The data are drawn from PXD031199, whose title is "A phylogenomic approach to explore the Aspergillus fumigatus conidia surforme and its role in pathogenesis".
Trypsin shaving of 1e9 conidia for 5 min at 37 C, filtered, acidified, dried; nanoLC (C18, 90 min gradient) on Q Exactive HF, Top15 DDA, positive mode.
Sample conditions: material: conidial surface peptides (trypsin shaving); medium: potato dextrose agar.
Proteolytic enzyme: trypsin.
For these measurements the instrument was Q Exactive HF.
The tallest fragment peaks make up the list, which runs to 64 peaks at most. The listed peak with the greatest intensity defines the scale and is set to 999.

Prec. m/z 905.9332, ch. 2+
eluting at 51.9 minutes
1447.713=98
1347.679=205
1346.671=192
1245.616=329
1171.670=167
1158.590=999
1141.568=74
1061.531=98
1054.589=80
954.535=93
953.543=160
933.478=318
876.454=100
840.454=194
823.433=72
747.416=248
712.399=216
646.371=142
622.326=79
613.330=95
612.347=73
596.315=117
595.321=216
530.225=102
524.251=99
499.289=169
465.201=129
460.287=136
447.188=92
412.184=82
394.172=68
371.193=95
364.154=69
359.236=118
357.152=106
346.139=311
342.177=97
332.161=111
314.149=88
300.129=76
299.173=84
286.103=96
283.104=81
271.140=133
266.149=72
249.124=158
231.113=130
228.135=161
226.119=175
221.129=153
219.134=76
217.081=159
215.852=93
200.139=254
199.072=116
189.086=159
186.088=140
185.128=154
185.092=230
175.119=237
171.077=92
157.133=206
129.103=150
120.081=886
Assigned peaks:
mz,ion
120.081,imm F
157.133,int. AI-CO
175.119,y1
185.092,int. SP
185.128,int. AI
186.088,int. QG
189.086,a2
199.072,b2-H2O
217.081,b2
221.129,int. TF-CO
226.119,int. PQ
231.113,int. TF-H2O
249.124,int. TF
346.139,b3-H2O
359.236,y3
364.154,b3
412.184,int. PQGE
447.188,b4-H2O
460.287,y4
465.201,b4
646.371,y5
747.416,y6
876.454,y7
933.478,y8
1061.531,y9
1141.568,y10-NH3
1158.590,y10
1245.616,y11
1346.671,y12
1347.679,y12 iso1
1447.713,y13
Best match: DTFTTSPQGETWTAIR (99%)
Modifications: none
Chemical formula: C79H119N21O28
Monoisotopic mass: 1809.8533 Da
Share of listed intensity explained: 63%
Observed mass: 1809.852 Da